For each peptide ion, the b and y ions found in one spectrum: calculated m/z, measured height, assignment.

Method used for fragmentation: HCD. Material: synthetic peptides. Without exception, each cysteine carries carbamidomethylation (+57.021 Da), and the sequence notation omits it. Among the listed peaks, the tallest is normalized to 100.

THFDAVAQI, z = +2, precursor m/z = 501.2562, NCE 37
572.246 / 100 "b5"
239.114 / 75 "b2"
671.315 / 55 "b6"
501.209 / 41 "b4"
132.102 / 28 "y1"
386.182 / 26 "b3"
742.352 / 13 "b7"
260.160 / 4 "y2"
870.410 / 1 "b8"
286.627 / 1 "b5^2+"
331.198 / 1 "y3"
251.108 / 1 "b4^2+"

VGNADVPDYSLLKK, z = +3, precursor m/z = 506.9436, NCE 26
963.551 / 100 "y8"
710.378 / 93 "y13^2+"
482.279 / 81 "y8^2+"
457.204 / 31 "b5"
681.867 / 28 "y12^2+"
624.845 / 22 "y11^2+"
157.097 / 21 "b2"
531.813 / 16 "y9^2+"
589.327 / 15 "y10^2+"
751.471 / 13 "y6"
866.498 / 12 "y7"
271.140 / 12 "b3"
588.408 / 11 "y5"
136.074 / 9 "imm. Y"
376.239 / 9 "y6^2+"
556.273 / 9 "b6"
1062.619 / 7 "y9"
147.113 / 7 "y1"
342.177 / 6 "b4"
1177.646 / 6 "y10"
388.292 / 5 "y3"
275.208 / 5 "y2"
501.376 / 4 "y4"
768.352 / 3 "b8"
294.708 / 2 "y5^2+"
1248.683 / 1 "y11"

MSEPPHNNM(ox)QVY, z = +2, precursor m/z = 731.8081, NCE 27
591.737 / 100 "b10^2+"
1115.494 / 72 "y9"
641.271 / 48 "b11^2+"
1182.467 / 45 "b10"
281.150 / 36 "y2"
348.122 / 35 "b3"
1054.408 / 32 "b9"
527.708 / 32 "b9^2+"
219.080 / 29 "b2"
182.081 / 28 "y1"
558.251 / 21 "y9^2+"
907.373 / 12 "b8"
1018.441 / 11 "y8"
1281.535 / 9 "b11"
679.287 / 9 "b6"
921.388 / 8 "y7"
793.330 / 8 "b7"
1331.568 / 6 "y11"
409.208 / 5 "y3"
1244.536 / 4 "y10"
509.724 / 3 "y8^2+"
542.228 / 3 "b5"
666.288 / 2 "y11^2+"
622.772 / 2 "y10^2+"
556.244 / 2 "y4"
670.286 / 2 "y5"

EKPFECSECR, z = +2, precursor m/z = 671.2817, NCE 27
542.713 / 100 "y8^2+"
1084.419 / 87 "y8"
840.297 / 13 "y6"
711.255 / 11 "y5"
987.366 / 9 "y7"
606.760 / 8 "y9^2+"
335.150 / 6 "y2"
551.224 / 4 "y4"
258.145 / 3 "b2"
631.309 / 2 "b5"
502.266 / 1 "b4"
175.119 / 1 "y1"
1007.414 / 1 "b8"
355.198 / 1 "b3"
464.192 / 1 "y3"
494.187 / 1 "y7^2+"
1167.445 / 1 "b9"
791.339 / 1 "b6"